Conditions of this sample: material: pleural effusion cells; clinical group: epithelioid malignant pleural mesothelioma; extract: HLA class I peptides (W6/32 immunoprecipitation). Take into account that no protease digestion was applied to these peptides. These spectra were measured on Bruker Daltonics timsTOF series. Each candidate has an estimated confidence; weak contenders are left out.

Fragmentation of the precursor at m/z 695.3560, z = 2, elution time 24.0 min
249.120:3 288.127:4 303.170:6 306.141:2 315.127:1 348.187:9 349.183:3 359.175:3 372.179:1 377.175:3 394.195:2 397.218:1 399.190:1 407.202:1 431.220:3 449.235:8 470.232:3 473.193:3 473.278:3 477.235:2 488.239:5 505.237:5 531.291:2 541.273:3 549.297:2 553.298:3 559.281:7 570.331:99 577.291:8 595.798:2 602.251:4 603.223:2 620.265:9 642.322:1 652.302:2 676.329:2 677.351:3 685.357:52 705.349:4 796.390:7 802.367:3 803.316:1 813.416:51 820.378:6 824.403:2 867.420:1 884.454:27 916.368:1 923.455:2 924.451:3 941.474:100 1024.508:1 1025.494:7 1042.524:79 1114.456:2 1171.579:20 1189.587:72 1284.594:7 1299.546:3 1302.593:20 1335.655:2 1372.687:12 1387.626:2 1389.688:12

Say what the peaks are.
303.170 → y_2
473.278 → y_4
570.331 → y_5
685.357 → y_6
813.416 → y_7
884.454 → y_8
941.474 → y_9
1042.524 → y_10
1189.587 → y_11
348.187 → b_3
449.235 → b_4
577.291 → b_6
705.349 → b_7
820.378 → b_8
553.298 → y_5-NH3
796.390 → y_7-NH3
867.420 → y_8-NH3
923.455 → y_9-H2O
924.451 → y_9-NH3
1024.508 → y_10-H2O
1025.494 → y_10-NH3
1171.579 → y_11-H2O
431.220 → b_4-H2O
488.239 → b_5-H2O
559.281 → b_6-H2O
802.367 → b_8-H2O
549.297 → a_6
677.351 → a_7
1389.688 → precursor
249.120 → int. FT
288.127 → int. FTG-H2O
306.141 → int. FTG
315.127 → int. AQD
377.175 → int. FTGA

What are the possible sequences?
SIFTGAQDPGLQR (99%)

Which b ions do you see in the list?
b3, b4, b6, b7 and b8.